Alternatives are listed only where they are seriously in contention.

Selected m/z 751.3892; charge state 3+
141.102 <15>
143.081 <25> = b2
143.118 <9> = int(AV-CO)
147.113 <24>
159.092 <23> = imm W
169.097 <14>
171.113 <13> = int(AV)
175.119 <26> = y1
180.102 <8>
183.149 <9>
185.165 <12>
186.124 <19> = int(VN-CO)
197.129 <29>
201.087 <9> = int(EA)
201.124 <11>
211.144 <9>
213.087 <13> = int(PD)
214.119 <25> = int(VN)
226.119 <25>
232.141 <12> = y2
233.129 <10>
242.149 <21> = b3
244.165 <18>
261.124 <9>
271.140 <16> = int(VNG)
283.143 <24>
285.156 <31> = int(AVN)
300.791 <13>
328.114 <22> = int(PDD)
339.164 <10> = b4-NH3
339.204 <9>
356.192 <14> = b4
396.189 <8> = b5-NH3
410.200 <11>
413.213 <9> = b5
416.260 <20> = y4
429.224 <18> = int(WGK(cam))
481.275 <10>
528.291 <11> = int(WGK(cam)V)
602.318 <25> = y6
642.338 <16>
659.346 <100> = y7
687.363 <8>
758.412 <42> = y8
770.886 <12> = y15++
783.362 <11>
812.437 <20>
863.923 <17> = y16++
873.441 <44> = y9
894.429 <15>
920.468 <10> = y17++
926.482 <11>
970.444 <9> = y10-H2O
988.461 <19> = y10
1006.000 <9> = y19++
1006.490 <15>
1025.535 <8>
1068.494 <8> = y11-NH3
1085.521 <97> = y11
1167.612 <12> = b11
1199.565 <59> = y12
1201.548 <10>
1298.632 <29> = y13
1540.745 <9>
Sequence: AAVNGLWGK(cam)VNPDDVGGEALGR [leaning]
Neutral mass: 2251.146 Da

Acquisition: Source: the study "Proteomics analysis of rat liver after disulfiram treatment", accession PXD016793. Source organism: Rattus norvegicus. Experimental condition: strain: Sprague-Dawley; material: liver; treatment: disulfiram; dose: 100 mg/kg body weight; medium: standard diet; time: 12 weeks. For digestion, trypsin was used. Peptides were fragmented with HCD and the spectra were recorded on Q Exactive.